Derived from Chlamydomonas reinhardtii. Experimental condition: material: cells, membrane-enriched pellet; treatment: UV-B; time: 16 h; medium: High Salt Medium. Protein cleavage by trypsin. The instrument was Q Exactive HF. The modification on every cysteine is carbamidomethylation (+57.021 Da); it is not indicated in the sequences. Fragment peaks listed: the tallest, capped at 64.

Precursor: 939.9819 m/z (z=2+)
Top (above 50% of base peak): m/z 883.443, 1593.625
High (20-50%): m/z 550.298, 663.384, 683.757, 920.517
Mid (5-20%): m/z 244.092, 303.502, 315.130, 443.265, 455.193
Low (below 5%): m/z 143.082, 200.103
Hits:
1) ADGAAASATTAATGVLGAGFAK, 0.60
2) something else, 0.40
Measured neutral mass: 1877.949 Da
Annotation: 200.103 = GAA internal; 244.092 = b3; 315.130 = b4; 550.298 = y6; 663.384 = y7; 920.517 = y10